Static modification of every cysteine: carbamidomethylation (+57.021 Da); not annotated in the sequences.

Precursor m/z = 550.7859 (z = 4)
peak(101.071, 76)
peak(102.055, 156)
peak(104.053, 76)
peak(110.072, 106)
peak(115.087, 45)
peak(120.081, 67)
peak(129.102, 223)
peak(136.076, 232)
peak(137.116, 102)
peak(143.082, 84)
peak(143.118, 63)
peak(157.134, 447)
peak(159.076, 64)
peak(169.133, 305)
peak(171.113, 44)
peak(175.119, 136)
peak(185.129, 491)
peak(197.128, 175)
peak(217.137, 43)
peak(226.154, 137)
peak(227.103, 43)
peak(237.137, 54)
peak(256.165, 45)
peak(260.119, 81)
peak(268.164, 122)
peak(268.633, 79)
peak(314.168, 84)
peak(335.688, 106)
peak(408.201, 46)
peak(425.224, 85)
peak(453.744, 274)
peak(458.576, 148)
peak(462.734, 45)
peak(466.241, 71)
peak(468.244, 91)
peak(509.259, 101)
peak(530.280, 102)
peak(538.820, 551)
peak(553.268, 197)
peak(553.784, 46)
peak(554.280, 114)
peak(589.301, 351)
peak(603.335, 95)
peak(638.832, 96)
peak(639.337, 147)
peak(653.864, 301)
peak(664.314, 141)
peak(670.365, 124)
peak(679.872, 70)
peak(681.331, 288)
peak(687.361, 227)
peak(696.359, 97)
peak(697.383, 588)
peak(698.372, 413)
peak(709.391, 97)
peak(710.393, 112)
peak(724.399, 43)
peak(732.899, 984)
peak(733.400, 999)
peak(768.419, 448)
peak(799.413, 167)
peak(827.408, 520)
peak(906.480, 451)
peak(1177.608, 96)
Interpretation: MLREPAEPVAAEPKQSGSFR (99%)
Mods: none | Formula: C95H154N28O30S | Calculated monoisotopic mass: 2199.1106 Da | Precursor error: +1.8 ppm | Explained intensity: 38% | Cleavages seen: 13 of 19 | From protein: PDZ and LIM domain protein 4 (PDLIM4, P50479) | Residues: 193-212 | Organism: Homo sapiens | Observed mass: 2199.114 Da
What each peak is: 827.408 = b7, 906.480 = y8, 698.372 = b6, 589.301 = y11^2, 681.331 = y6, 453.744 = y8^2, 687.361 = y13^2, 553.268 = y5, 799.413 = a7, 102.055 = imm. E, 458.576 = y13^3, 639.337 = y12^2 iso1, 175.119 = y1, 268.164 = PVA internal, 530.280 = b4, 509.259 = y9-18^2, 696.359 = b13^2, 638.832 = y12^2, 1177.608 = y11, 468.244 = PVAAE internal, 314.168 = b5^2, 104.053 = imm. M, 101.071 = imm. Q, 466.241 = y4, 120.081 = imm. F, 553.784 = y10^2, 462.734 = b8^2, 217.137 = a2

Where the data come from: The sample was taken from Homo sapiens. Conditions of this sample: material: FFPE prostate tissue; extract: whole cell protein extract; method: super-SILAC spike-in, SAX fractionation, Q Exactive. Digestion was done with trypsin. Fragmentation was done with HCD.